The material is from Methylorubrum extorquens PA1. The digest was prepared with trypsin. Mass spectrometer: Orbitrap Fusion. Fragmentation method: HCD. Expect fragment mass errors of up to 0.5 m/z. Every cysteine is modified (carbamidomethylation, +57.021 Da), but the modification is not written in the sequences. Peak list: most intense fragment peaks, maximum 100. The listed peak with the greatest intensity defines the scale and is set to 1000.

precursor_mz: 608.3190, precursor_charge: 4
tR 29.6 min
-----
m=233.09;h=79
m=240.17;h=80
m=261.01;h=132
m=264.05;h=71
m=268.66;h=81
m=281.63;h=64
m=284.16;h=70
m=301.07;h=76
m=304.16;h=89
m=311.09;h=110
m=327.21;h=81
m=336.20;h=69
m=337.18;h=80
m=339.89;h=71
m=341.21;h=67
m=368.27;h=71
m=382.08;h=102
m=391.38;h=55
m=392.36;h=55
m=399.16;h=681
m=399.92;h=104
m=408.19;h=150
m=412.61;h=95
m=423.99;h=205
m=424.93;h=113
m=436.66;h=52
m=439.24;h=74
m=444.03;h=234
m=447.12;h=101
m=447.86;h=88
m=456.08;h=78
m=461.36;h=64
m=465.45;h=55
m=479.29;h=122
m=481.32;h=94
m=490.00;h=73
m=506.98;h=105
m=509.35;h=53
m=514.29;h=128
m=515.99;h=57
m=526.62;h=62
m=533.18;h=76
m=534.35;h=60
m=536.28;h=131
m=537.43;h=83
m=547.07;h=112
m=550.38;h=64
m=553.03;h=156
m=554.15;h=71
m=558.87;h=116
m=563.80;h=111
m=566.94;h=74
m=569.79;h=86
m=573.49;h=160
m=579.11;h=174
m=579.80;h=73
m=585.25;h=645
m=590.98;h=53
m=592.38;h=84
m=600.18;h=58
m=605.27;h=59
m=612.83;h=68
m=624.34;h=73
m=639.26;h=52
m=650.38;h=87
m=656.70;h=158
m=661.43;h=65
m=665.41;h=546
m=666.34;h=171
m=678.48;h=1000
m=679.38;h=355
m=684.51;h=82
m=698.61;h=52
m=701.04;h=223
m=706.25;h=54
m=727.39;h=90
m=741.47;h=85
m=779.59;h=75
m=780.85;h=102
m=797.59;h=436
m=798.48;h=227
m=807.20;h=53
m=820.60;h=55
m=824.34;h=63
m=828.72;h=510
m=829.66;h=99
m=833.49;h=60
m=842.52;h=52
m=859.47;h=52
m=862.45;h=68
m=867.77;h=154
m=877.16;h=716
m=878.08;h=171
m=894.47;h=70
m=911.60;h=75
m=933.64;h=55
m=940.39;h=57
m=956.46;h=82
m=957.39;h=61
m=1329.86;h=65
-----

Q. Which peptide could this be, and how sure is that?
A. KAPAPAAAPPSAAPYGTNPGEGRPGK (firm, 99%)

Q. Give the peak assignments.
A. {"b6²⁺": 268.66, "y3-NH3": 284.16, "y3": 301.07, "b7²⁺": 304.16, "b4": 368.27, "y8²⁺": 399.16, "y13³⁺": 444.03, "b5": 465.45, "y10²⁺ or b12-H2O²⁺": 506.98, "y5": 514.29, "b6": 536.28, "y17³⁺": 553.03, "y18³⁺": 585.25, "b8-NH3": 661.43, "y13²⁺": 665.41, "b8": 678.48, "b8 isotope": 679.38, "y14²⁺ or b16-H2O²⁺": 701.04, "y15-H2O²⁺": 727.39, "y8": 797.59, "y8 isotope": 798.48, "y17²⁺": 828.72, "y18²⁺": 877.16, "y9": 911.60, "y13": 1329.86}

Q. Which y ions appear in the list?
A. y3, y5, y8, y9, y13, y17 and y18.

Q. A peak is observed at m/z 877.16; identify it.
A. Peak m/z 877.16 -> y18²⁺: the last 18 residues (PPSAAPYGTNPGEGRPGK), charge 2+.

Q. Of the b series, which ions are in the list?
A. b4, b5, b6, b7 and b8.

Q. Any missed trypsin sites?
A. 1, on the C-terminal side of K1.